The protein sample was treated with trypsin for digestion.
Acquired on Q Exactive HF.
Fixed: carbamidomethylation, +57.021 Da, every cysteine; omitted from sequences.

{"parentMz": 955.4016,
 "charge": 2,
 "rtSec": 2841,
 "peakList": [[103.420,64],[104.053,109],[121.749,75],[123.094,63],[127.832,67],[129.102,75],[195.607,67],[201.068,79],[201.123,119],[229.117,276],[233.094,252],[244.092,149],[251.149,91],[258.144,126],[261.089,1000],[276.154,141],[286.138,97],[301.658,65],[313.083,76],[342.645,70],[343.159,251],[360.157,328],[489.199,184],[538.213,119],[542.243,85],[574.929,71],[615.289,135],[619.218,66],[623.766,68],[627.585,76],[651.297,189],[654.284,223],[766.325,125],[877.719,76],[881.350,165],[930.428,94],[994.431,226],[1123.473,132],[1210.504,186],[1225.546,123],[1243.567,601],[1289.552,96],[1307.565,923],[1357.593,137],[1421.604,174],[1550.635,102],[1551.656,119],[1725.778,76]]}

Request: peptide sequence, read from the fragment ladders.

For precursor m/z 955.4016 and charge 2+: neutral mass 1908.789 Da.

The y ladder begins at 19.018 (water plus a proton) and is read from the C-terminus:
y2 276.154: +257.136 = tentatively A + W, or E + K, or R + T, order unknown
y4 538.213: +262.059 = tentatively D + M(+15.99), order unknown
y5 651.297: +113.084 = L/I
y6 766.325: +115.028 = D
y7 881.350: +115.025 = D
y8 994.431: +113.081 = L/I
y9 1123.473: +129.042 = E
y10 1210.504: +87.031 = S
y11 1307.565: +97.061 = P
y12 1421.604: +114.039 = N
y13 1550.635: +129.031 = E
MH+ exceeds the last y ion by 359.16, corresponding to an unassigned stretch

From a start of one proton (1.007), the b ions read from the N-terminal end:
b2 261.089: +260.082 = tentatively E + M, order unknown
b3 360.157: +99.068 = V
b4 489.199: +129.042 = E

So far the sequence reads [260.082 Da]VENPSELDDL[262.059 Da][257.136 Da], with masses in place of the unread parts. Leu and Ile weigh the same, so both are written L.

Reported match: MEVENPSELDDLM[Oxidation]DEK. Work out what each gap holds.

The gap of 260.082 is ME, calculated 260.083.
The gap of 262.059 is M[Oxidation]D, calculated 262.062.
The gap of 257.136 is EK, calculated 257.138.
Total: 1908.797 Da calculated, 1908.789 Da from the precursor.

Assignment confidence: 0.99
Peak identities: 276.154: y2, 538.213: y4, 651.297: y5, 766.325: y6, 881.350: y7, 994.431: y8, 1123.473: y9, 1210.504: y10, 1307.565: y11, 654.284: y11²⁺, 1421.604: y12, 1550.635: y13, 261.089: b2, 360.157: b3, 489.199: b4, 129.102: y1-H2O, 258.144: y2-H2O, 1243.567: y11-CH4SO, 1289.552: y11-H2O, 233.094: a2, 201.123: int EV-CO, 229.117: int EV, 244.092: int EN, 343.159: int VEN, 542.243: int PSELD, 104.053: imm(M)